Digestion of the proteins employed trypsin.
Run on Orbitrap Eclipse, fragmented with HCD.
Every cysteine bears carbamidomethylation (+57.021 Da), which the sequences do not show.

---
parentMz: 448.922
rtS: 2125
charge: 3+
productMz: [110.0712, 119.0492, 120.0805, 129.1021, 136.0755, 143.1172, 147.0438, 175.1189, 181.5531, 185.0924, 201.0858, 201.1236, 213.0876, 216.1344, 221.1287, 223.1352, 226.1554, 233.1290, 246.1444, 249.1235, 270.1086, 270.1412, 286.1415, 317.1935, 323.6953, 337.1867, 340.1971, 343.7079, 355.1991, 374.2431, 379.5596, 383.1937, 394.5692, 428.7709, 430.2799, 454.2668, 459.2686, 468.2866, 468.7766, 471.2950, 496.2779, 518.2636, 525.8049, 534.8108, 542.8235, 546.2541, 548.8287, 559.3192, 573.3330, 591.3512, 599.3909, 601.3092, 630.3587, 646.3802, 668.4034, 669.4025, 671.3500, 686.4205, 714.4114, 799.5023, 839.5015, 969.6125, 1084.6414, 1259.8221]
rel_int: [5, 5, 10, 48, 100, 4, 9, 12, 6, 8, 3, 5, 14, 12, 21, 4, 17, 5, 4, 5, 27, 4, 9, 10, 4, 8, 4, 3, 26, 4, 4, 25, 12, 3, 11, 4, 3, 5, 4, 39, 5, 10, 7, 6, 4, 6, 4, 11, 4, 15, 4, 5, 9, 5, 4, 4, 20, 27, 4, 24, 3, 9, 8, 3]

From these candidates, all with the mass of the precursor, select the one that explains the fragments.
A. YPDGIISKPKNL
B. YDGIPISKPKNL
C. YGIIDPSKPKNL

A fits best. Count the b and y ions that match: 11 for A, 9 for B and 7 for C.

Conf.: 0.99
Peak identities:
y2: 246.1444
y3: 374.2431
y4: 471.2950
y5: 599.3909
y6: 686.4205
y7: 799.5023
y9: 969.6125
y10: 1084.6414
y10++: 542.8235
y11++: 591.3512
y11+++: 394.5692
b5: 546.2541
y4-NH3: 454.2668
y6-H2O: 668.4034
y6-NH3: 669.4025
a2: 233.1290
a5: 518.2636
internal PDG: 270.1086
internal DGI: 286.1415
internal PKN: 340.1971
internal PDGI: 383.1937
internal PDGII: 496.2779
imm Y: 136.0755